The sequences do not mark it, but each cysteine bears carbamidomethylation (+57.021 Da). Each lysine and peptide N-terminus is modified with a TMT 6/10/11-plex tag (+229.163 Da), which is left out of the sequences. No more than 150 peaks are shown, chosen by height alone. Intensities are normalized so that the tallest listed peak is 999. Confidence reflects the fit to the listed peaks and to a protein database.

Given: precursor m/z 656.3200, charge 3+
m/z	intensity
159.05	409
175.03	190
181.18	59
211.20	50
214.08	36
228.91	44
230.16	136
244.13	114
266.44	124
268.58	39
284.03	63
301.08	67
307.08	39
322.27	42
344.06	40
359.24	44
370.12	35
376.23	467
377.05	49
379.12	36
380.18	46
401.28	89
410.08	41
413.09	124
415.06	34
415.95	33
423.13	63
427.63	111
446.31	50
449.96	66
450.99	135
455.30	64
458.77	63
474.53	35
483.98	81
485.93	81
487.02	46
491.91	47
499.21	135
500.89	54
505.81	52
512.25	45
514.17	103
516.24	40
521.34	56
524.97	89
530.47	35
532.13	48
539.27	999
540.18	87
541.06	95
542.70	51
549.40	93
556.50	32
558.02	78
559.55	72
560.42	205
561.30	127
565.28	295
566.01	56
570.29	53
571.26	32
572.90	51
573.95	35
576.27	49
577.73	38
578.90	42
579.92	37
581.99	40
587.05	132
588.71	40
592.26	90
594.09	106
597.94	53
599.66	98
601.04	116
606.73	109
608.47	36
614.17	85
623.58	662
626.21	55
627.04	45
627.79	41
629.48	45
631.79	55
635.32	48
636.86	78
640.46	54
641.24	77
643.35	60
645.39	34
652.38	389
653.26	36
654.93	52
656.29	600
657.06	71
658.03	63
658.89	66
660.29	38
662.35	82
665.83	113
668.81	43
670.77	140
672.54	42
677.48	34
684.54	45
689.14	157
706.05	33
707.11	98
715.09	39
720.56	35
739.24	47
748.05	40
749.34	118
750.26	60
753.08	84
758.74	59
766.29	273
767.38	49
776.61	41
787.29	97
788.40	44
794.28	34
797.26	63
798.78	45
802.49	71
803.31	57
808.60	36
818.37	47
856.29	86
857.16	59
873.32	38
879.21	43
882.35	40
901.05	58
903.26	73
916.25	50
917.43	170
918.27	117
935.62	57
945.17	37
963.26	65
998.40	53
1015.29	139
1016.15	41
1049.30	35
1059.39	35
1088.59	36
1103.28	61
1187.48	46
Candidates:
1) GGS[+79.9663]FENNWNIYK, probability 0.99
Elemental formula: C81[13C]8H130N19[15N]2O27P
Precursor mass error: -0.5 ppm
Share of listed intensity explained: 37%
Backbone bonds with an ion: 7 of 11
Protein match: ATP-dependent 6-phosphofructokinase, liver type (PFKL, P17858)
Location: 375-386
Neutral mass: 1965.938 Da
Residues the ladder does not order: G1-E5
Annotated peaks:
y1 +K: 376.23
y2 +Y: 539.27
y3 +I: 652.38
y4 +N: 766.29
b5: 787.29
b6++ +N: 450.99
b7 +N: 1015.29
b8++ +W: 601.04
y4-NH3: 749.34
b3-H3PO4: 413.09
b7-H3PO4: 917.43
b7-H2O++: 499.21
b8-H2O++: 592.26
b10-H3PO4++: 665.83
prec-H3PO4+++: 623.58
Imm-W: 159.05
y1 13C: 377.05
y2 13C: 540.18
y3 13C: 653.26
y4-NH3 13C: 750.26
y4 13C: 767.38
b5 13C: 788.40
b7-H3PO4 13C: 918.27
b7 13C: 1016.15

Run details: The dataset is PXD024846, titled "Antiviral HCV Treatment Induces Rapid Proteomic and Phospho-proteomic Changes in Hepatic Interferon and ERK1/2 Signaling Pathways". This sample is of Homo sapiens origin. The sample: material: liver biopsy; clinical group: chronic hepatitis C virus infection; treatment: before and after direct-acting antiviral therapy mixed in TMT plex. Instrument = Orbitrap Fusion. Expect fragment mass errors of up to 0.5 m/z.